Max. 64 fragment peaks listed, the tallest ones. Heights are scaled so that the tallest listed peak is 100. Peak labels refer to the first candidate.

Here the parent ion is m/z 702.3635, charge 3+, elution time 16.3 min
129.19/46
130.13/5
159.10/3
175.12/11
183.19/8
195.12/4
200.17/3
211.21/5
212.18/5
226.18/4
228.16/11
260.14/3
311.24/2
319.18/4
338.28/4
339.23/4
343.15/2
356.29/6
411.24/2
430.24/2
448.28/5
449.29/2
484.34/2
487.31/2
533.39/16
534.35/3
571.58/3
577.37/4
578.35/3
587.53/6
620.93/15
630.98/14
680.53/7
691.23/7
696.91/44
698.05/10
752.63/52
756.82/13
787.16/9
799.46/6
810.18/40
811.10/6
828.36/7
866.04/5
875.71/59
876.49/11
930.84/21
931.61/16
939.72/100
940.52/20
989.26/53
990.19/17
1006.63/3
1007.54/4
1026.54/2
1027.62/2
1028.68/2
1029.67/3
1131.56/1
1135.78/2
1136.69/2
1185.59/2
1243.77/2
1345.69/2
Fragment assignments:
mz,ion
175.12,y(1) +R
533.39,y(5)
587.53,y(11)++
630.98,y(12)++ +S
680.53,y(13)++ +V
752.63,y(15)++ +GS
810.18,y(16)++ +D
875.71,y(17)++ +M
939.72,y(18)++ +Q
989.26,y(19)++ +V
228.16,b(2) +KV
356.29,b(3) +Q
487.31,b(4) +M
787.16,b(15)++
866.04,b(17)++ +SA
211.21,b(2)-NH3
338.28,b(3)-H2O
339.23,b(3)-NH3
828.36,b(8)-NH3
200.17,a(2)
930.84,y(18)-H2O++ or y(18)-NH3++
534.35,y(5) iso1
Putative IDs:
* KVQMDGSVSGAQRLDSATVR (confidence 99%)
Formula: C85H149N29O31S
Intensity explained: 59%
Bonds covered: 11 of 19
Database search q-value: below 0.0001
Protein match: Liprin-alpha 1 (Ppfia1, B8QI33)
Protein positions: 1244-1263
Taxon: Mus musculus
Measured neutral mass: 2104.069 Da

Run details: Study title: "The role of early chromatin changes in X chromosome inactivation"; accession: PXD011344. Organism(s): Mus musculus. Digest: trypsin. Instrument: Orbitrap Fusion, HCD. Fragment tolerance: 0.5 m/z.